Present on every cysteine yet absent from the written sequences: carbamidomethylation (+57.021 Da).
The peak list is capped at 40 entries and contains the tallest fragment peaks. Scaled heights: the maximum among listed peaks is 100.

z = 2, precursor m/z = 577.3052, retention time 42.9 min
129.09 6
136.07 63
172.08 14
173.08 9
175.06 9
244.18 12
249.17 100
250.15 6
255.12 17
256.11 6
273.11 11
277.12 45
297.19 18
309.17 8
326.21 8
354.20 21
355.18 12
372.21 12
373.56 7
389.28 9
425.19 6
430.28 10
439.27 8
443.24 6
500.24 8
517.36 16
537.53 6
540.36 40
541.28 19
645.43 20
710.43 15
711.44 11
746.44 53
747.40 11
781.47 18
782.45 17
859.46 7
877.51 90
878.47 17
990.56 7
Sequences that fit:
* YLMTQQTLR - high
Modifications: none | Monoisotopic mass: 1152.5961 Da | Precursor mass error: -0.2 ppm | Backbone bonds with an ion: 7 of 8 | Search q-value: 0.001 | Precursor neutral mass: 1152.596 Da
Ions assigned: y_1 at 175.06, a_2 at 249.17, b_2 at 277.12, y_3-NH3 at 372.21, y_3 at 389.28, y_7-H2O^2 at 430.28, y_7^2 at 439.27, y_4-NH3 at 500.24, y_4 at 517.36, y_5 at 645.43, y_6 at 746.44, y_7-H2O at 859.46, y_7 at 877.51, y_7 13C at 878.47, y_8 at 990.56

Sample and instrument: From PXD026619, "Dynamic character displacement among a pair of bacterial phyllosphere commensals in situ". Species in the dataset: Rhizobium sp. Leaf68 and Sphingomonas sp. Leaf257. Proteins were subjected to digestion with trypsin. Spectra were recorded on Orbitrap Fusion using HCD fragmentation. The fragment scans are low resolution (about ±0.5 m/z).